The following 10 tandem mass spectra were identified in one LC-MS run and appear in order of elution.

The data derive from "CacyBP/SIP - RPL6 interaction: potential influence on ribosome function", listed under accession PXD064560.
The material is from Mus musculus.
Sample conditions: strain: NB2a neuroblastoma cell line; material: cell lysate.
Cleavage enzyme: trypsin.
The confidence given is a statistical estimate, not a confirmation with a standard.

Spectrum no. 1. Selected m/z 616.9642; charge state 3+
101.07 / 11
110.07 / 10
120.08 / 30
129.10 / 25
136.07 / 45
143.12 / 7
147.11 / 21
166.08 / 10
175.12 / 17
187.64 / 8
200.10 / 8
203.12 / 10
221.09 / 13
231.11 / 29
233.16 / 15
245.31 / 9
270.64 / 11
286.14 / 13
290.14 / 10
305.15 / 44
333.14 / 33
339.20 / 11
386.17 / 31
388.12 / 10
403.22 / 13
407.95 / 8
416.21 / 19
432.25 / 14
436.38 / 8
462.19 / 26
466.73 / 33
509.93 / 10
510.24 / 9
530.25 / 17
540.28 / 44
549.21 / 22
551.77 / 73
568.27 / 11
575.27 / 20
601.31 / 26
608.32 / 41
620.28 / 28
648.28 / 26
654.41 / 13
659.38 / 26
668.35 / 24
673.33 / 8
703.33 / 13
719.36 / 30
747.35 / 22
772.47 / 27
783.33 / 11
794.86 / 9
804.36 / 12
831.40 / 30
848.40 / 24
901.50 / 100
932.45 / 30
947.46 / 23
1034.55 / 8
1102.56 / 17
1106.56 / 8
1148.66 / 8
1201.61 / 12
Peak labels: y1 +R = 175.12; y2 +D = 290.14; y3 +I = 403.22; y4 +H = 540.28; y4++ = 270.64; y5 +Q = 668.35; y6 +Y = 831.40; y6++ = 416.21; y7 +T = 932.45; y7++ = 466.73; y9 +GI = 1102.56; y9++ = 551.77; y10 +V = 1201.61; y10++ = 601.31; y13++ +C(triox)HV = 794.86; y13+++ = 530.25; b4 = 549.21; b5 +V = 648.28; b6 +V = 747.35; b7 +G = 804.36; a2 = 233.16; a5 = 620.28; C(triox)HV internal = 388.12; imm. Q = 101.07; imm. H = 110.07; imm. F = 120.08; imm. Y = 136.07
Rank 1: FIC(triox)HVVGITYQHIDR, 85%
Modifications: trioxidation on C3
Bonds covered: 12 of 14

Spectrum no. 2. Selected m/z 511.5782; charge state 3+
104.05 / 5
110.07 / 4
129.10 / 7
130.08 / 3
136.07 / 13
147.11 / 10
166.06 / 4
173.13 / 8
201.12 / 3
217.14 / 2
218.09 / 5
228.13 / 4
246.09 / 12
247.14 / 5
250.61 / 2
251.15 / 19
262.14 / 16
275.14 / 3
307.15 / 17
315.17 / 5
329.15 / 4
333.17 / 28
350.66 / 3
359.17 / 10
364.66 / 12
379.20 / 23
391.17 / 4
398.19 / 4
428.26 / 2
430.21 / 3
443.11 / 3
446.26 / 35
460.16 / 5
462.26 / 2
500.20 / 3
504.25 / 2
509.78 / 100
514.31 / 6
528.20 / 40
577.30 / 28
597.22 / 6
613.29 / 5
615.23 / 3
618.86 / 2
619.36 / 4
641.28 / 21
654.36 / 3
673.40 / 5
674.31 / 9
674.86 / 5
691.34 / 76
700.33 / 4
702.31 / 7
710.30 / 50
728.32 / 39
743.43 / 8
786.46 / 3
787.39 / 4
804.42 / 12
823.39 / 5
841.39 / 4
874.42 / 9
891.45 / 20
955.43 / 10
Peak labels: y1 +K = 147.11; y2 +D = 262.14; y3 +A = 333.17; y4 +L = 446.26; y5 +M = 577.30; y6 +N = 691.34; y7 +I = 804.42; y8 +S = 891.45; b2 +IH = 251.15; b3 +Q = 379.20; b4 +C(mmts) = 528.20; b5 +I = 641.28; b6 +S = 728.32; b6++ = 364.66; b7 +I = 841.39; b8 +N = 955.43; y1-H2O = 129.10; y1-NH3 = 130.08; y3-H2O = 315.17; y6-NH3 = 674.31; y7-NH3 = 787.39; y8-NH3 = 874.42; b6-H2O = 710.30; b7-H2O = 823.39; a4 = 500.20; a5 = 613.29; IS-CO internal = 173.13; IS internal = 201.12; NM-CO internal = 218.09; IN internal = 228.13; NM internal = 246.09; INM internal = 359.17; imm. M = 104.05; imm. H = 110.07
Rank 1: IHQC(mmts)ISINMLADK picked at isotope +1, 99%
Modifications: methylthio (MMTS) blocking on C4
Bonds covered: 11 of 12
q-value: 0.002

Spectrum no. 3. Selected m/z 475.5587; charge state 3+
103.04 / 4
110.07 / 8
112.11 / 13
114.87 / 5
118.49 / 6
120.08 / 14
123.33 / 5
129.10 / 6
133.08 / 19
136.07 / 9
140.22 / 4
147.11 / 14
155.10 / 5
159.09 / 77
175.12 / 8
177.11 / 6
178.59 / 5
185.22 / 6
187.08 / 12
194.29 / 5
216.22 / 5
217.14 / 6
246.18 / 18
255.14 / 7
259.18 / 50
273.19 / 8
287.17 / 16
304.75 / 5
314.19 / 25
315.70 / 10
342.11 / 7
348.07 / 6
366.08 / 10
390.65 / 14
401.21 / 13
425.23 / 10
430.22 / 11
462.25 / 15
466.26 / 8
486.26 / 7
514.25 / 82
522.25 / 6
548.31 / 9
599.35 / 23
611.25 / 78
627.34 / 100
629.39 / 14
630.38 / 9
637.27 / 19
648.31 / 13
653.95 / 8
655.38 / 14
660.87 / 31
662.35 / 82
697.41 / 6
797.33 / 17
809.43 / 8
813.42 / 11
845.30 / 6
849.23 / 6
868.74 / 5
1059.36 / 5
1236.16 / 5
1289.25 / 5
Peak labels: y1 +K = 147.11; y2 +V = 246.18; y4 +TD = 462.25; y5 +C(mmts) = 611.25; y6 +W = 797.33; b4 = 514.25; b5 +L = 627.34; b6 +W = 813.42; y1-H2O = 129.10; y6-NH3++ = 390.65; a4 = 486.26; a5 = 599.35; C(mmts)TD internal = 366.08; imm. W = 159.09
Rank 1: DRLELWC(mmts)TDVK picked at isotope +1, 99%
Modifications: methylthio (MMTS) blocking on C7
Bonds covered: 6 of 10
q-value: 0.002

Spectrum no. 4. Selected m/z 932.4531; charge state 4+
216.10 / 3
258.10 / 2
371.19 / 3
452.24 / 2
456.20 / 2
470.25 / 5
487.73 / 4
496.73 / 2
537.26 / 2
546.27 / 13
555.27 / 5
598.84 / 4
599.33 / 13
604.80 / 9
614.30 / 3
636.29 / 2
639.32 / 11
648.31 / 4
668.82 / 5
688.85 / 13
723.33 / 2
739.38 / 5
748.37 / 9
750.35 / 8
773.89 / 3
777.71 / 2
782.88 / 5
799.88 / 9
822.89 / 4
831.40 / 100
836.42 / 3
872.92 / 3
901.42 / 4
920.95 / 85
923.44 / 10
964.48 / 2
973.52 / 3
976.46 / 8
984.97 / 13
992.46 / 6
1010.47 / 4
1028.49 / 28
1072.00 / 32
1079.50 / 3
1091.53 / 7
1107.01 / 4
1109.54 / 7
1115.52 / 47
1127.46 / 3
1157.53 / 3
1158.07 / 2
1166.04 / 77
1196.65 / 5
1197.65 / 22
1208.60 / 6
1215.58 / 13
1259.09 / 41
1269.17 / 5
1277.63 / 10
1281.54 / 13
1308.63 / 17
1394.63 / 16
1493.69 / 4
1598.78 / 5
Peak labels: y9 = 973.52; y15++ = 822.89; y17++ +PV = 920.95; y17+++ = 614.30; y18++ +Q = 984.97; y19++ +S = 1028.49; y20++ +S = 1072.00; y21++ +S = 1115.52; y22++ +T = 1166.04; y22+++ = 777.71; y23++ +V = 1215.58; y24++ +S = 1259.09; y25++ +V = 1308.63; b2 +QS = 216.10; b6 = 636.29; b7 +S = 723.33; b8 +L = 836.42; b9 +S = 923.44; b10 +S = 1010.47; b11 +V = 1109.54; b12 +V = 1208.60; y13-H2O++ = 688.85; y18-NH3++ = 976.46; y21-NH3++ = 1107.01; y22-NH3++ = 1157.53; b5-NH3 = 456.20; b10-H2O = 992.46; b11-H2O = 1091.53; b13-H2O = 1277.63
Rank 1: QSSGLYSLSSVVSVTSSSQPVTC(mmts)NVAHPATNTKVDK picked at isotope +2, 90%
Modifications: methylthio (MMTS) blocking on C23
Bonds covered: 17 of 35
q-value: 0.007

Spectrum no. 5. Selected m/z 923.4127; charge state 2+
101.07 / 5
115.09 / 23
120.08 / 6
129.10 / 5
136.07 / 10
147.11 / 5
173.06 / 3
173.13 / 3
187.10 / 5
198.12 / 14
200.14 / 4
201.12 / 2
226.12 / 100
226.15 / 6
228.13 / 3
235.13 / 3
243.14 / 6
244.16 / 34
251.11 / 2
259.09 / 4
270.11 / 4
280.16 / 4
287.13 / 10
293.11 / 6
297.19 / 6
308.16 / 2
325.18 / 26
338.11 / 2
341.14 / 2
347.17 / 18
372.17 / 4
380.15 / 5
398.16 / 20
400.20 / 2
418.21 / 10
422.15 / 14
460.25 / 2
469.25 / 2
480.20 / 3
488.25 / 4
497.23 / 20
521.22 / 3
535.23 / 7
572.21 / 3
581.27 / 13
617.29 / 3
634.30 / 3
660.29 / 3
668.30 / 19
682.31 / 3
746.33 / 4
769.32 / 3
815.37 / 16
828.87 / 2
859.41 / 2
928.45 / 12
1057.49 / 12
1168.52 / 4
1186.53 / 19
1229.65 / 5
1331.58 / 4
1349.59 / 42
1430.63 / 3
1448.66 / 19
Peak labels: y1 +K = 147.11; y2 +P = 244.16; y3 +C = 347.17; y4 +A = 418.21; y5 +Y = 581.27; y6 +S = 668.30; y7 +F = 815.37; y8 +L = 928.45; y9 +E = 1057.49; y10 +E = 1186.53; y11 +Y = 1349.59; y12 +V = 1448.66; b3 +GDP = 270.11; b4 +Q = 398.16; b5 +V = 497.23; b6 +Y = 660.29; y1-H2O = 129.10; y2-H2O = 226.15; y10-H2O = 1168.52; y11-H2O = 1331.58; y12-H2O = 1430.63; y14-NH3++ = 828.87; b4-H2O = 380.15; b5-NH3 = 480.20; PQ-CO internal = 198.12; PQ internal = 226.12; EE internal = 259.09; YE internal = 293.11; PQV internal = 325.18; YAC internal = 338.11; DPQ internal = 341.14; EEL internal = 372.17; YEE internal = 422.15; PQVY internal = 488.25; VYEE internal = 521.22; YEEL internal = 535.23; PQVYE internal = 617.29; imm. Q = 101.07; imm. F = 120.08; imm. Y = 136.07
Rank 1: GDPQVYEELFSYACPK, 99%
Modifications: none
Bonds covered: 13 of 15

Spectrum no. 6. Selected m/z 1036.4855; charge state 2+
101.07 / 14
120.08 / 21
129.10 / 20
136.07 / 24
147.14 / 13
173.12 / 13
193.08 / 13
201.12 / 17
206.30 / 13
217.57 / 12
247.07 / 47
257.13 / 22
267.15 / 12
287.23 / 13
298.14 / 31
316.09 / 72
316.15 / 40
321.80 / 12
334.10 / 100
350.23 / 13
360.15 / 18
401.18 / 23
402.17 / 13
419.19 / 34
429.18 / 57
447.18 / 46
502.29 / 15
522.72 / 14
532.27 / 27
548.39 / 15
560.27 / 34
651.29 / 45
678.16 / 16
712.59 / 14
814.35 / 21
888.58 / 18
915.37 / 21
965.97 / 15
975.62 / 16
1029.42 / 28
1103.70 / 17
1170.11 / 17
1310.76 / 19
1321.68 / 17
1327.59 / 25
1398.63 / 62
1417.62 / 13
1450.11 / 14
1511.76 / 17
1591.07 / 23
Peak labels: y5 = 651.29; y6 +Y = 814.35; y11 = 1327.59; y12 +A = 1398.63; b2 +MD = 247.07; b3 +S = 334.10; b4 +L = 447.18; b5 +L = 560.27; y1-H2O = 129.10; b3-H2O = 316.09; a4 = 419.19; a5 = 532.27; SL-CO internal = 173.12; SL internal = 201.12; DSL-H2O internal = 298.14; DSL internal = 316.15; imm. Q = 101.07; imm. Y = 136.07
Rank 1: MDSLLIAGQINTYC(mmts)QNIK picked at isotope +1, 90%
Modifications: methylthio (MMTS) blocking on C14
Bonds covered: 8 of 17
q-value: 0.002

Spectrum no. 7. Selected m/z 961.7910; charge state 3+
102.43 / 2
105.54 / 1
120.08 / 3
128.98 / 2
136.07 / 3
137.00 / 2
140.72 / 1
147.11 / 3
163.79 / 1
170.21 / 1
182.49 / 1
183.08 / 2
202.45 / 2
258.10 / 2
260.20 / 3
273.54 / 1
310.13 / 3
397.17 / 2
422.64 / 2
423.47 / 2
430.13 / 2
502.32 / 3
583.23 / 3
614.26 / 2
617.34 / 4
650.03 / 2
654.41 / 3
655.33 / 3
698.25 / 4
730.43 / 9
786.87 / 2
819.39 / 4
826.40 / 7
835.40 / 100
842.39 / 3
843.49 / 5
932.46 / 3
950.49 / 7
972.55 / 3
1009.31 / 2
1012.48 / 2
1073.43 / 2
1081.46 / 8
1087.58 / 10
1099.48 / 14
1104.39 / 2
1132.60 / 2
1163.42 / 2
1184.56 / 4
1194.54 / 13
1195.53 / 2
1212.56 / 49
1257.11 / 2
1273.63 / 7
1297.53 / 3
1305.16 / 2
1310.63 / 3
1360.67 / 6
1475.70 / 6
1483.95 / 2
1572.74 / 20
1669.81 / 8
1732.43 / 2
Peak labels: y1 +K = 147.11; y2 +L = 260.20; y4 +EI = 502.32; y5 +D = 617.34; y6 +I = 730.43; y7 +I = 843.49; y8 +E = 972.55; y9 +D = 1087.58; y11 +GE = 1273.63; y12 +S = 1360.67; y13 +D = 1475.70; y14 +P = 1572.74; y14++ = 786.87; y15 +P = 1669.81; y15++ = 835.40; b3 +EAG = 258.10; b9 = 950.49; b10 +C(mmts) = 1099.48; b11 +L = 1212.56; y15-H2O++ = 826.40; b2-H2O = 183.08; b8-H2O = 819.39; b9-H2O = 932.46; b10-H2O = 1081.46; b11-H2O = 1194.54; a11 = 1184.56; PPDS internal = 397.17; PPDSGE internal = 583.23
Rank 1: EAGLDITHIC(mmts)LPPDSGEDEIIDEILK picked at isotope +2, 99%
Modifications: methylthio (MMTS) blocking on C10
Bonds covered: 16 of 25
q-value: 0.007

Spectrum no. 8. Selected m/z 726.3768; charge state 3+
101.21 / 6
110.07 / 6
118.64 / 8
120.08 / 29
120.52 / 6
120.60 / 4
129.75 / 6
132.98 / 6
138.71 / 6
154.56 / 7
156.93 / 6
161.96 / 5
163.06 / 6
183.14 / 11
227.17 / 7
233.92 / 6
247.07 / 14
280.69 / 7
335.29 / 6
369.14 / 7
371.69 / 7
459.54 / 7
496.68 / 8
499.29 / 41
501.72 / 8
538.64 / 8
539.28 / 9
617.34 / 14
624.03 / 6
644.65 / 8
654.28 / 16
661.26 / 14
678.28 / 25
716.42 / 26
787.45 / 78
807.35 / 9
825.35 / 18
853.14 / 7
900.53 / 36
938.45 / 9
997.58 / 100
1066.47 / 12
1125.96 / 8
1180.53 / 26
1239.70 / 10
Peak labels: y5 = 617.34; y6 +V = 716.42; y7 +A = 787.45; y8 +L = 900.53; y9 +P = 997.58; y9++ = 499.29; y12 +GAN = 1239.70; b2 +MN(deam) = 247.07; b6 = 678.28; b7 +F = 825.35; b8 +I = 938.45; b10 +GA = 1066.47; b11 +N = 1180.53; b6-NH3 = 661.26; b7-H2O = 807.35; LL internal = 227.17; imm. F = 120.08
Rank 1: MN(deam)FANVFIGANPLAVDLLEK, 85%
Modifications: deamidation on N2
Bonds covered: 10 of 19
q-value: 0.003

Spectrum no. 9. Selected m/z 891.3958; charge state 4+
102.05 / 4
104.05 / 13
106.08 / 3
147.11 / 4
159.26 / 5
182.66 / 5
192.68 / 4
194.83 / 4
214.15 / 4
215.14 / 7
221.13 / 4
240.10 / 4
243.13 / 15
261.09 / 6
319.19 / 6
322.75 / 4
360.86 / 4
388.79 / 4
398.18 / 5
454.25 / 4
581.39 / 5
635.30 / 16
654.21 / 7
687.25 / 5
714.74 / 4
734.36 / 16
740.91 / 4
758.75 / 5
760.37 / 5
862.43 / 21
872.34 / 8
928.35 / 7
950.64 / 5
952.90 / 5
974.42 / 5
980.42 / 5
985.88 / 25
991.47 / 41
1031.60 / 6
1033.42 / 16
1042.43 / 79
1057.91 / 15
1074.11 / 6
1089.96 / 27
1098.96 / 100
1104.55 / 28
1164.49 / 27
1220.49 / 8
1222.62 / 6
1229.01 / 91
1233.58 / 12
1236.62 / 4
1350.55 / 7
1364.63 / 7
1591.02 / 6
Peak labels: y1 +K = 147.11; y5 = 635.30; y6 +V = 734.36; y7 +Q = 862.43; y8 +E = 991.47; y9 +I = 1104.55; y10 +E = 1233.58; y11 +M = 1364.63; b2 +EI = 243.13; b17++ = 985.88; b18++ +L = 1042.43; b19++ +L = 1098.96; b20++ +M = 1164.49; b21++ +E = 1229.01; b18-H2O++ = 1033.42; b19-H2O++ = 1089.96; b21-NH3++ = 1220.49; a1 = 102.05; a2 = 215.14; ME internal = 261.09; imm. M = 104.05
Rank 1: EIVPYNMAHNAEHEAC(mmts)DLLMEIEQVDMLEK picked at isotope +2, 90%
Modifications: methylthio (MMTS) blocking on C16
Bonds covered: 11 of 29
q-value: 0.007

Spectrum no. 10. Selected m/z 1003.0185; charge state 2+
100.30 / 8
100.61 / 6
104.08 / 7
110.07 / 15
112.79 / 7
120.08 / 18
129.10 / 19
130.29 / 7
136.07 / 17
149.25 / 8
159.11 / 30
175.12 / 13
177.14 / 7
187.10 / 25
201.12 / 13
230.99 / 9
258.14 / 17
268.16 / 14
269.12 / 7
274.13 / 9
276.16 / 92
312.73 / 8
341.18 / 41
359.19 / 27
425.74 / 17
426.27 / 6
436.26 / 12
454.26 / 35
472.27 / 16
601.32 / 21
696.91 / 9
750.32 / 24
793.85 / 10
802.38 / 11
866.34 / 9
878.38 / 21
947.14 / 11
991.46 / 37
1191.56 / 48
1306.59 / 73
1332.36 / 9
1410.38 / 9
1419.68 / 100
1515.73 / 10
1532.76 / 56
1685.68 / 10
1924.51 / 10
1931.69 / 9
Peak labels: y1 +R = 175.12; y2 +T = 276.16; y5 +PID = 601.32; y6 +C(mmts) = 750.32; y7 +Q = 878.38; y8 +L = 991.46; y10 +SL = 1191.56; y11 +D = 1306.59; y12 +L = 1419.68; y13 +I = 1532.76; b2 +SV = 187.10; b3 +A = 258.14; b4 +T = 359.19; b5 +L = 472.27; y13-NH3 = 1515.73; b4-H2O = 341.18; b5-H2O = 454.26; a2 = 159.11; SL internal = 201.12
Rank 1: SVATLILDSLLQC(mmts)PIDTR picked at isotope +1, 99%
Modifications: methylthio (MMTS) blocking on C13
Bonds covered: 13 of 17
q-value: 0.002